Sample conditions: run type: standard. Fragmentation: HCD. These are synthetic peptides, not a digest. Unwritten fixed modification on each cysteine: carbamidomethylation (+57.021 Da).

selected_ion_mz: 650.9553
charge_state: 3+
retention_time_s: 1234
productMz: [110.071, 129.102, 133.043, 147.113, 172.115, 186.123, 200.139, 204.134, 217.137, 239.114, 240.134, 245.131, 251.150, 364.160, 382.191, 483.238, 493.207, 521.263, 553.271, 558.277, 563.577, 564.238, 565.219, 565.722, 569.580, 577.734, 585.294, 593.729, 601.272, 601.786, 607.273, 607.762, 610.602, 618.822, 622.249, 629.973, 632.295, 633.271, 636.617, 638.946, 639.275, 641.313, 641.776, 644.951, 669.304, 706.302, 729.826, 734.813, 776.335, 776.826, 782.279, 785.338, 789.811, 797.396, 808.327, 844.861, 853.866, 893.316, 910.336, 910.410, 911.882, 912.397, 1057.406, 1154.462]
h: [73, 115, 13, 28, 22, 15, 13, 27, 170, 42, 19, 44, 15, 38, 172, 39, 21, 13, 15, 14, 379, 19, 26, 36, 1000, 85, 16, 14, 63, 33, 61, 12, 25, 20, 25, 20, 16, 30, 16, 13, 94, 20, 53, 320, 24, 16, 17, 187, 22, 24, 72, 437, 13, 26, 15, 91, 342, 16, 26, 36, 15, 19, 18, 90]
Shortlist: {"MIHTGEKPFQCEECGK": "very high, 99%"}
Elemental formula: C81H127N23O27S3
Calculated monoisotopic mass: 1949.8434 Da
Bond coverage: 14 of 15
Ions assigned:
110.071	imm H
129.102	y1-H2O
133.043	imm C(cam)
147.113	y1
186.123	y2-H2O
204.134	y2
217.137	a2
239.114	int(HT)
245.131	b2
251.150	int(IH)
382.191	b3
483.238	b4
493.207	y4
521.263	b9++
569.580	y14+++
577.734	y9++
585.294	b10++
607.273	y15+++
622.249	y5
633.271	y10-NH3++
641.776	y10++
644.951	precursor-H2O+++
669.304	b6
706.302	y11++
729.826	b12++
734.813	y12++
776.335	y13-H2O++
776.826	y13-NH3++
782.279	y6
785.338	y13++
797.396	b7
844.861	y14-H2O++
853.866	y14++
893.316	y7-NH3
910.336	y7
910.410	y15++
1057.406	y8
1154.462	y9